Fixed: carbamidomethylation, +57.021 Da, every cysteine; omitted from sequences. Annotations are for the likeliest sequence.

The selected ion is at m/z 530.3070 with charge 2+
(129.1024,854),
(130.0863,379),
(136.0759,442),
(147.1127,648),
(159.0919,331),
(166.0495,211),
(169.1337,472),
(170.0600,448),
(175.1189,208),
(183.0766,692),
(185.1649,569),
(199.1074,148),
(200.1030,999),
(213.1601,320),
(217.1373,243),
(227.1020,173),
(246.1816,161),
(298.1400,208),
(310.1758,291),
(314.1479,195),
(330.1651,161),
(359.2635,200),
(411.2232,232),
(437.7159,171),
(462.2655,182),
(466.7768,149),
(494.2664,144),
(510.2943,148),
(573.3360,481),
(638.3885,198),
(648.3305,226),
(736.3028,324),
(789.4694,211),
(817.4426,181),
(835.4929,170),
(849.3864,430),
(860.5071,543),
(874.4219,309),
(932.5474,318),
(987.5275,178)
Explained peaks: 129.1024 [y1-H2O], 130.0863 [y1-NH3], 147.1127 [y1], 183.0766 [b2-NH3], 200.1030 [b2], 246.1816 [y2], 330.1651 [int(SEL)], 359.2635 [y3], 789.4694 [y7], 860.5071 [y8]
Potential peptides:
1) AQATSELLVK 99%
PTMs: none
Theoretical neutral mass: 1058.5972 Da
Precursor mass error: +2.1 ppm
Intensity explained: 37%
From protein: AAA+ ATPase domain-containing protein (CHLRE_14g627576v5, A0A2K3CYE9)
Residues: 2774-2783
Species: Chlamydomonas reinhardtii
Order taken from the database: A1-Q2, T4-L7

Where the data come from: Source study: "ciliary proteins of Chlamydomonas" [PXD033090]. Sample from Chlamydomonas reinhardtii. Recorded for this sample: strain: 21gr (CC-1690, mt+); genotype: wild type; material: cilia. Protease used: trypsin. Fragmentation was carried out by HCD, with Q Exactive HF as the instrument.